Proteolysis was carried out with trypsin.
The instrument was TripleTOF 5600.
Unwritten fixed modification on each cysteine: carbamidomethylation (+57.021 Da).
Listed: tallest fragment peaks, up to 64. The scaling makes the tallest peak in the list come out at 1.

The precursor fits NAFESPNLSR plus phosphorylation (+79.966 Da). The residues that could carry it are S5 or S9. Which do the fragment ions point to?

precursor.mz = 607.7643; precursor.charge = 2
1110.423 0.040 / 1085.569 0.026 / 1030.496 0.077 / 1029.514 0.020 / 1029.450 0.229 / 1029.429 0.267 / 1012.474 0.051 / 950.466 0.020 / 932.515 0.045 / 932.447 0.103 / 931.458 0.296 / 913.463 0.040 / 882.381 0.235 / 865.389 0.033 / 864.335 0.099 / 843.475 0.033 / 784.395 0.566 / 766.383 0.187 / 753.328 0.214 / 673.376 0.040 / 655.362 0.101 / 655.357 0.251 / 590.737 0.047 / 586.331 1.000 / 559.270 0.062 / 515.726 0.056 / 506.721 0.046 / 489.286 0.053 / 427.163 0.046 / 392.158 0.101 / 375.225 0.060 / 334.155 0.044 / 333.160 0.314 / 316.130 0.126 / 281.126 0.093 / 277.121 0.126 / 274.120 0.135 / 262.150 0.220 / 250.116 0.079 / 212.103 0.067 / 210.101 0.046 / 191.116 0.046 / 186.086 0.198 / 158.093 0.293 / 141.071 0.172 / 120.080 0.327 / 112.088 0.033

The assignment to S5 agrees with y2 at 262.150, y4 at 489.286 and y5 at 586.331, while the assignment to S9 does not. The peptide is NAFES[Phospho]PNLSR, with the modification on S5.

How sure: firm
Ion assignments:
imm R-NH3	112.088
imm F	120.080
a2	158.093
b2	186.086
int. PN	212.103
y2	262.150
int. FE	277.121
b3-NH3	316.130
b3	333.160
y4	489.286
y8-NH3(2+)	506.721
y5	586.331
y6-H3PO4	655.357
y6	753.328
y7-H3PO4	784.395
y7	882.381
y8-H3PO4	931.458
y8	1029.450